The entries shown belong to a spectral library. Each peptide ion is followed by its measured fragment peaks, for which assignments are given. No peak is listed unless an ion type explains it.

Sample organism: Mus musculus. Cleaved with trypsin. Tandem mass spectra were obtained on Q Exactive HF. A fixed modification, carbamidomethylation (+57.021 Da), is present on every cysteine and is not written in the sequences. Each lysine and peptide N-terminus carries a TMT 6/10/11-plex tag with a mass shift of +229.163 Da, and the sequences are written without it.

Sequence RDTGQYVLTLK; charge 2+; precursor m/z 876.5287
136.076 35 Imm-Y
230.171 999 intact tag
376.276 632 y(1)
386.273 162 b(1)
475.749 26 b(6)++
484.272 114 b(2)-NH3
489.360 191 y(2)
501.299 109 b(2)
525.285 72 b(7)++
525.784 72 b(7)++ iso1
590.408 283 y(3)
703.493 192 y(4)
759.429 43 a(5)
770.399 220 b(5)-NH3
787.430 30 b(5)
802.558 48 y(5)
867.520 33 precursor-H2O++
868.020 220 precursor-NH3++
868.516 398 precursor-NH3++ iso1
922.497 116 a(6)
933.466 195 b(6)-NH3
950.494 47 b(6)
965.627 44 y(6)
1021.561 140 a(7)
1032.537 167 b(7)-NH3
1033.536 172 b(7)-NH3 iso1
1049.560 92 b(7)
1134.646 112 a(8)
1145.611 79 b(8)-NH3
1162.648 23 b(8)
1246.672 33 b(9)-NH3
1348.776 47 y(10)-H2O
1376.783 35 b(10)
1377.786 40 b(10) iso1
Certainty: firm